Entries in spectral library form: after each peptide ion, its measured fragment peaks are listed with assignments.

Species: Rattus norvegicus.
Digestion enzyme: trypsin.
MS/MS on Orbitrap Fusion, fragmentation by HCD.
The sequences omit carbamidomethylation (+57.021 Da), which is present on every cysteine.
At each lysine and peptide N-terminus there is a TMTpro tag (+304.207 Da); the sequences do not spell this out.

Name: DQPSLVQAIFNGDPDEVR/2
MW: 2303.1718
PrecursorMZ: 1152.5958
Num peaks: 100
120.081 13 imm. F
158.092 25 y1-NH3
173.149 17
173.498 40
173.502 31
175.119 132 y1
183.149 29
185.092 14 internal-PS
199.108 12
211.144 18
213.087 29 internal-DP
227.102 30
230.170 117
232.177 22
233.180 43
248.194 19
274.187 185 y2
298.176 21 internal-PSL
304.230 16
305.214 130 whole tag
322.241 14
323.225 12
340.186 17
342.129 69 internal-PDE
348.256 25
376.251 13
385.219 13 y3-H2O
388.288 17
390.303 79
393.224 27
403.230 228 y3
418.298 147
419.238 12
420.241 353 b1
434.167 13 internal-FNGD
434.257 46
437.267 20
441.198 34 internal-PDEV
451.320 85
468.277 22
472.771 14
501.229 21 y4-NH3
520.305 67 a2
525.303 16 internal-PSLVQ
539.315 12
546.357 23
548.299 215 b2
548.372 14
555.277 13
563.299 18
564.404 21
596.340 16 internal-PSLVQA
597.299 15 y5-H2O
598.282 70 y5-NH3
615.309 999 y5
617.394 30
626.346 28
635.404 20
645.351 18 b3
662.367 20
663.824 17
664.326 18
701.415 13
704.389 18 a4
711.371 13
713.310 14 y6-NH3
714.376 14 b4-H2O
716.461 24
732.384 65 b4
739.430 19
787.356 19 y7
791.430 14
817.474 48 a5
827.456 28 b5-H2O
829.547 22
845.468 96 b5
875.527 14
901.401 26 y8
916.542 17 a6
944.537 69 b6
987.497 13
1031.438 12 y9-NH3
1048.469 43 y9
1063.099 22
1072.595 53 b7
1143.632 45 b8
1144.084 24 precursor-NH3++
1150.591 18
1161.551 24 y10
1200.616 13
1232.588 31 y11
1256.716 28 b9
1295.647 29
1343.623 14 y12-NH3
1360.649 20 y12
1459.714 27 y13
1689.869 16 b13
1756.884 41 y16
1867.919 20 y17-NH3
1884.946 18 y17
Assignment confidence: 0.99

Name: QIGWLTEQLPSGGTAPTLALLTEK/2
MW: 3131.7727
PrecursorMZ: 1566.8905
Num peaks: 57
136.727 72
137.931 66
141.303 70
141.794 89
156.092 78
156.096 73
171.418 77
173.497 845
173.502 999
183.233 105
187.112 96
221.464 88
230.170 141
233.180 172
291.126 88
296.768 104
305.215 360 whole tag
307.370 91
383.229 112 internal-APTL
385.392 92
388.287 114
404.227 97
405.278 172 a1
433.273 957 b1
445.305 101
451.320 431 y1
460.582 97
467.853 100
537.602 128
546.357 539 b2
565.300 103
580.362 317 y2
603.378 466 b3
663.542 107
681.410 492 y3
700.363 96
703.822 120
761.462 243 a4
789.458 517 b4
794.494 278 y4
853.780 127
902.542 237 b5
903.544 256 b5 iso1
907.578 132 y5
908.579 133 y5 iso1
978.616 185 y6
1150.658 161
1233.702 130
1260.691 231 b8
1289.026 107
1289.791 126 y9
1335.213 132
1344.289 131
1373.767 139 b9
1374.775 153 b9 iso1
1474.864 115
1481.319 104
Assignment confidence: 0.99

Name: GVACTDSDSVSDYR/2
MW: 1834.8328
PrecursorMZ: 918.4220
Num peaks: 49
136.076 24 imm. Y
158.092 27 y1-NH3
173.497 11
173.501 34
175.119 141 y1
206.092 20
230.170 46
233.180 24
305.214 39 whole tag
321.156 40 y2-NH3
338.182 559 y2
348.166 15
348.257 14
362.236 72 b1
418.298 18
433.309 31 a2
451.320 10
461.304 69 b2
523.215 11 y4-NH3
532.341 46 b3
599.273 11
639.309 14 y5
646.409 65
648.415 35
664.420 11
692.372 16 b4
708.332 13 y6-H2O
726.341 163 y6
760.488 26
762.494 16
802.511 14
803.494 52
804.517 17
805.499 39
820.521 999
822.526 879
908.445 46 b6
928.400 110 y8
995.478 13 b7
1110.505 33 b8
1197.530 12 b9
1304.505 11 y11
1375.539 22 y12
1498.660 22 b12
1657.677 11
1674.704 34
1675.706 43
1677.713 30
1680.718 22
Assignment confidence: 0.99

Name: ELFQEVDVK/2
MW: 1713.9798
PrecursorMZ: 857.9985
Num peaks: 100
120.081 84 imm. F
155.082 64
158.092 87
171.113 124
173.499 710
175.119 457
181.097 145
199.108 123
201.123 79
228.134 151
230.170 514
232.177 133
233.180 216
238.119 117
248.194 71
256.129 124
268.129 100
305.215 582 whole tag
307.140 89
325.151 141
340.198 137
341.183 76
341.218 74
343.161 71
376.162 111
376.252 92
377.145 66
381.213 75
383.204 123
388.288 128
390.304 143
394.173 97
400.231 85
404.283 106
406.262 171 a1
412.183 86
418.299 314
434.257 825 b1
437.251 236
446.167 79
451.320 936 y1
463.194 108
463.230 102
468.278 69
479.272 89
480.257 495
481.204 100
497.283 975
499.215 72
507.256 65
519.346 104 a2
547.341 606 b2
550.388 603 y2
551.293 66
568.320 490
594.288 69
612.300 65
619.409 214
665.415 384 y3
667.388 182
694.410 372 b3
724.411 71
731.882 136
764.483 251 y4
768.437 675
787.433 77
794.472 99 a4
794.918 66
800.922 116
809.429 113
809.932 999
822.468 272 b4
825.941 68
833.436 188
848.916 72
848.997 151 precursor-H2O++
849.495 202 precursor-H2O++ iso1
867.504 567
893.526 137 y5
923.517 70 a5
938.542 600
948.465 145
951.510 491 b5
1021.584 93 y6
1050.576 176 b6
1085.609 973
1165.605 548 b7
1168.651 76 y7
1198.695 233
1264.673 155 b8
1285.726 152
1386.776 67
1536.843 65
1553.849 80
1554.850 168
1555.745 90
1557.858 173
1559.762 69
1560.764 92
1560.872 130
Assignment confidence: 0.99

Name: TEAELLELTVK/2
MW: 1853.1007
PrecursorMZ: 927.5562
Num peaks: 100
120.081 72
136.076 38
141.102 34
169.097 35
171.113 31
173.150 36
173.497 69
173.502 92
175.119 56
179.170 35
183.149 29
197.128 30
199.107 37
226.119 107
227.103 49
227.175 38 internal-LL
230.170 397
232.177 107
233.180 210
243.134 76 internal-EL
248.194 43
251.204 29
297.155 54
305.160 30
305.214 409 whole tag
323.171 101
323.225 38
348.256 68
356.218 38 internal-ELL
362.236 116
368.194 47
374.237 75
376.251 30
378.267 65 a1
388.251 34
388.288 165
406.262 244 b1
418.298 72
420.241 32
424.738 45
434.257 38
450.316 41
451.320 999 y1
452.283 30
461.304 29
489.246 38
502.330 29
507.310 44 a2
530.326 86
535.305 264 b2
548.372 50
550.388 283 y2
556.298 41
562.352 29
564.404 40
574.387 28
578.346 55 a3
579.379 56
592.345 31
601.398 34
606.342 223 b3
629.394 174
643.445 31
650.416 29
651.436 337 y3
707.389 94 a4
735.384 700 b4
742.478 115
747.468 168
764.520 266 y4
765.352 34
806.009 70
820.474 55 a5
848.468 628 b5
869.542 54
875.552 45 y5-H2O
893.562 184 y5
918.551 64 precursor-H2O++
933.556 39 a6
945.567 80
961.552 393 b6
990.102 29
1006.646 141 y6
1043.535 29
1062.599 32 a7
1090.595 540 b7
1119.730 83 y7
1203.680 194 b8
1248.775 35 y8
1260.703 35
1286.717 122 b9-H2O
1304.725 58 b9
1319.810 37 y9
1385.786 57 b10-H2O
1675.966 34
1692.970 40
1693.971 134
1696.978 64
1697.988 84
1698.989 99
Assignment confidence: 0.99